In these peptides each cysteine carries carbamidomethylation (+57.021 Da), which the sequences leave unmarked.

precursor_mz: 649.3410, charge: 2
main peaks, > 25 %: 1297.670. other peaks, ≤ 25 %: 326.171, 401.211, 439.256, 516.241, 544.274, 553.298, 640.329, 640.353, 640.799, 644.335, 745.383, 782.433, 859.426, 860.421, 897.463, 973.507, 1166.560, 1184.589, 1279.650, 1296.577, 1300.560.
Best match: LPDLNTKDPER
Assignment confidence: confident, 99%
Lower-ranked matches: none
PTMs: none; Elemental formula: C55H92N16O20; Theoretical neutral mass: 1296.6674 Da; Error: +0.1 ppm; Share of listed intensity explained: 84%; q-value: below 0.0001; Source protein: Large ribosomal subunit protein uL11 (rplK, B2UQY6); Organism: Akkermansia muciniphila; Neutral mass: 1296.667 Da
Peak assignments: 326.171 b3; 401.211 y3; 439.256 b4; 516.241 y4; 544.274 y9 2+; 553.298 b5; 640.329 precursor-H2O 2+; 644.335 y5; 745.383 y6; 782.433 b7; 859.426 y7; 897.463 b8; 1184.589 y10; 1297.670 precursor

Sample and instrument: Sample species: Akkermansia muciniphila ATCC BAA-835. Cell pellets lysed in 8 M urea, reduced, FASP alkylation and trypsin digestion, C18 ZipTip desalting; nanoElute C18 (25 cm Aurora) separation on a timsTOF Pro in positive DDA-PASEF mode; spectral counting (NSAF) quantification. Recorded for this sample: strain: ATCC BAA-835; treatment: monoculture; medium: BHI base medium; material: cell pellet; time: 24 h. Proteins were cut into peptides with trypsin. Acquisition was done on timsTOF Pro.